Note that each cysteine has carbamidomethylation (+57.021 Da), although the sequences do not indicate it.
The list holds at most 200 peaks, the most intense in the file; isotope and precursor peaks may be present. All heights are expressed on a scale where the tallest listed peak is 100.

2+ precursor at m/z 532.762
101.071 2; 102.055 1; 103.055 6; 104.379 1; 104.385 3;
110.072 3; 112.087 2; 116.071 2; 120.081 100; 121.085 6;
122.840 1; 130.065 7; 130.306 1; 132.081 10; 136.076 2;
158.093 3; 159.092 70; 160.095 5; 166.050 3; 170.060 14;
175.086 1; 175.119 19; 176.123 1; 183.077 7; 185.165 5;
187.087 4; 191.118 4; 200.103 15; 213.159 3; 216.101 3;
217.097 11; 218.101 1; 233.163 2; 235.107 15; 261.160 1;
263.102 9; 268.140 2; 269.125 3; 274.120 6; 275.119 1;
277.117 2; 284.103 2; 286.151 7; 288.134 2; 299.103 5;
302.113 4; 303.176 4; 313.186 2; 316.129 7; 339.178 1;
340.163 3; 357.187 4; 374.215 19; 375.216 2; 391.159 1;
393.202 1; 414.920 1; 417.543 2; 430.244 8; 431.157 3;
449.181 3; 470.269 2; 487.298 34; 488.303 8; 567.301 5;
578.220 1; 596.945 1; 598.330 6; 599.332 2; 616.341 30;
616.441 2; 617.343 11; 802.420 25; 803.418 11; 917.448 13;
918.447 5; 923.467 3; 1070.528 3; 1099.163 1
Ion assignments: 120.081 = Imm-F, 159.092 = Imm-W, 487.298 = y4, 616.341 = y5, 802.420 = y6, 175.119 = y1, 374.215 = y3, 200.103 = int(AQ), 235.107 = a2, 917.448 = y7, 617.343 = y5 isotope, 803.418 = y6 isotope, 263.102 = b2, 488.303 = y4 isotope, 286.151 = y2-NH3, 316.129 = int(WE), 598.330 = y5-H2O, 121.085 = Imm-F isotope, 274.120 = int(DW-CO), 160.095 = Imm-W isotope, 918.447 = y7 isotope, 303.176 = y2, 302.113 = int(DW), 357.187 = y3-NH3, 431.157 = int(DWE), 158.093 = y1-NH3, 449.181 = b3, 599.332 = y5-H2O isotope, 375.216 = y3 isotope, 288.134 = int(WE-CO), 112.087 = Imm-R-NH3, 313.186 = int(IAQ), 101.071 = Imm-Q, 470.269 = y4-NH3, 393.202 = y6-NH3(2+), 578.220 = b4, 176.123 = y1 isotope, 102.055 = Imm-E
Leading candidate: FDWEIAQR, probability 0.99
Modified residues: none
Chemical formula: C49H69N13O14
Theoretical neutral mass: 1063.5087 Da
Protein match: DegT/DnrJ/EryC1/StrS aminotransferase family protein (L490_5011, A0ABR4RGA7)
Protein positions: 244-251
Organism: Bordetella bronchiseptica

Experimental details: Biological source: Bordetella bronchiseptica. Sample conditions: material: cells; medium: Stainer-Scholte medium. The protease here was trypsin. The measurements were made on Q Exactive.